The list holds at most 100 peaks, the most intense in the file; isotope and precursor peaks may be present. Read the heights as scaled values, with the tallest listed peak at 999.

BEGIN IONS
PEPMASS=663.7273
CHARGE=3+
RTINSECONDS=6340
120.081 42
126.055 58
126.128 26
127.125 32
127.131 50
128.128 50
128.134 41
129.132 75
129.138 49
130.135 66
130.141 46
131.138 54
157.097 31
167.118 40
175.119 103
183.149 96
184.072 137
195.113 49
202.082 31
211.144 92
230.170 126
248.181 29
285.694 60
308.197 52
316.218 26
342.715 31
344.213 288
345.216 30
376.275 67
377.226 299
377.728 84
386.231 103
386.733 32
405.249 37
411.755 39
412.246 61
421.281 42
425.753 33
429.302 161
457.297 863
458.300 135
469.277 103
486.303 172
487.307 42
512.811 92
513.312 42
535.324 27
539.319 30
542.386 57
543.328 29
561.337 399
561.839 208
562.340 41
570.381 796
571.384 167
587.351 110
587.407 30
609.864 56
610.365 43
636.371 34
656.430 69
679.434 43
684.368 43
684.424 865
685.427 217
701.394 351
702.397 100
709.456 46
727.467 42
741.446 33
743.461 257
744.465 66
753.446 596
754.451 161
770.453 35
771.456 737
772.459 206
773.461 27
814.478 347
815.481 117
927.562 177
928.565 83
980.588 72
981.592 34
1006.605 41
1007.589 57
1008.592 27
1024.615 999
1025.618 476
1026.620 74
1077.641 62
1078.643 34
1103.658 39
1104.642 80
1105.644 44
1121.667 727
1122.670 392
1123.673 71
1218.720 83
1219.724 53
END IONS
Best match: [TMT6plex]-NLLNSPPPLLNTPTLR (confidence 99%)
Modifications: a TMT 6/10/11-plex tag on the N-terminus; Elemental formula: C87[13C]4H154N23[15N]O25; Cleavages seen: 13 of 15; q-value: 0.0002; Neutral mass: 1988.160 Da
Assignments: tag reporter at 126.128, tag reporter at 127.125, tag reporter at 127.131, tag reporter at 128.128, tag reporter at 128.134, tag reporter at 129.132, tag reporter at 129.138, tag reporter at 130.135, tag reporter at 130.141, tag reporter at 131.138, int. PP-CO at 167.118, y1 at 175.119, int. PL-CO at 183.149, int. NS-H2O at 184.072, int. PP at 195.113, int. NS at 202.082, int. PL at 211.144, cleaved tag at 230.170, int. PPL at 308.197, a1 at 316.218, b1 at 344.213, b1 13C at 345.216, int. PPPL at 405.249, int. PPLL at 421.281, a2 at 429.302, b2 at 457.297, b2 13C at 458.300, y4-NH3 at 469.277, y4 at 486.303, y4 13C at 487.307, y9^2+ at 512.811, y9^2+ 13C at 513.312, int. PPLLN at 535.324, int. PLLNT at 539.319, a3 at 542.386, y10^2+ at 561.337, y10^2+ 13C at 561.839, y10^2+ 13C2 at 562.340, b3 at 570.381, b3 13C at 571.384, y5 at 587.351, y11^2+ at 609.864, y11^2+ 13C at 610.365, int. PPLLNT at 636.371, a4 at 656.430, y6-NH3 at 684.368, b4 at 684.424, b4 13C at 685.427, y6 at 701.394, y6 13C at 702.397, a5 at 743.461, a5 13C at 744.465, b5-H2O at 753.446, b5-H2O 13C at 754.451, b5 at 771.456, b5 13C at 772.459, b5 13C2 at 773.461, y7 at 814.478, y7 13C at 815.481, y8 at 927.562, y8 13C at 928.565, y9-H2O at 1006.605, y9-NH3 at 1007.589, y9-NH3 13C at 1008.592, y9 at 1024.615, y9 13C at 1025.618, y9 13C2 at 1026.620, y10-H2O at 1103.658, y10-NH3 at 1104.642, y10-NH3 13C at 1105.644, y10 at 1121.667, y10 13C at 1122.670, y10 13C2 at 1123.673, y11 at 1218.720, y11 13C at 1219.724

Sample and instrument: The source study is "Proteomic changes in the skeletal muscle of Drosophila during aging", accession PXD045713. The sample was prepared from Drosophila melanogaster. Thoraces (50 per sample) homogenised in 8 M urea, LysC/trypsin digestion, TMT 10-plex labelling, pooled, basic pH reverse-phase fractionation, acidic pH C18 nanoLC-MS/MS on Orbitrap Fusion, data-dependent HCD. Conditions of this sample: run type: fraction series; strain: w1118; material: thorax (skeletal muscle), male; mixed conditions: age 1 week and 8 weeks; fraction: 11. Digestion was done with trypsin. The instrument was Orbitrap Fusion, and the fragmentation method was HCD.